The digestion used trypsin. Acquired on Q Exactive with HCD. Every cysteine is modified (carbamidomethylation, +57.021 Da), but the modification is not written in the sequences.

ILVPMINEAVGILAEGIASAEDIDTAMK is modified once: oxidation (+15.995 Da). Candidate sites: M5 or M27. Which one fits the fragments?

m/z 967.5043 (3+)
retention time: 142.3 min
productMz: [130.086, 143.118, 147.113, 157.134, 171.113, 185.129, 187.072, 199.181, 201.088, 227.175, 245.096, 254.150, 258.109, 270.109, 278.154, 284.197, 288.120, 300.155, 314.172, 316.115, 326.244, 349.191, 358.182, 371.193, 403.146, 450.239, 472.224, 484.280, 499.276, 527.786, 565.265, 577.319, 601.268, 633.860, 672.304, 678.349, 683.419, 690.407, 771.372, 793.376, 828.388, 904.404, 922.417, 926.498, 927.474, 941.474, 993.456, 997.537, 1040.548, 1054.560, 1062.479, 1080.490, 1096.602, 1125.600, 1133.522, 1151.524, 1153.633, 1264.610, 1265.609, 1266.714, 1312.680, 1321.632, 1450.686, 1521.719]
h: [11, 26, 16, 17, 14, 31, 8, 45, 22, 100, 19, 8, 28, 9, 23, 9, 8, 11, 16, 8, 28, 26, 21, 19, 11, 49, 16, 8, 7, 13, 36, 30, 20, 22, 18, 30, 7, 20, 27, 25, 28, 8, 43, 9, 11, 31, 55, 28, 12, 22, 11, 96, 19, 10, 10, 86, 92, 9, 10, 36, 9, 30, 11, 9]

The location is M5: ILVPM(+15.99)INEAVGILAEGIASAEDIDTAMK. ion(s): y10+ at 1080.490, y11+ at 1151.524 and b11+ at 1153.633 | fits: M5 | does not fit: M27.

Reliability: very strong, 99%
Fragment ions:
147.113	y1+
278.154	y2+
349.191	y3+
450.239	y4+
565.265	y5+
678.349	y6+
793.376	y7+
922.417	y8+
993.456	y9+
1080.490	y10+
1151.524	y11+
1264.610	y12+
1321.632	y13+
1450.686	y14+
1521.719	y15+
227.175	b2+
326.244	b3+
683.419	b6+
926.498	b8+
997.537	b9+
1096.602	b10+
1153.633	b11+
1266.714	b12+
130.086	y1-NH3+
904.404	y8-H2O+
1062.479	y10-H2O+
1133.522	y11-H2O+
199.181	a2+
143.118	int. AV-CO
157.134	int. LA-CO
171.113	int. AV
185.129	int. LA
187.072	int. EG
201.088	int. EA
245.096	int. PM(+15.99)
258.109	int. AEG
270.109	int. SAE-H2O
284.197	int. GIL
288.120	int. SAE
300.155	int. EAV
314.172	int. LAE
316.115	int. AED
358.182	int. PM(+15.99)I
371.193	int. LAEG
403.146	int. SAED
472.224	int. PM(+15.99)IN
601.268	int. PM(+15.99)INE
672.304	int. PM(+15.99)INEA
1265.609	y12+ M+1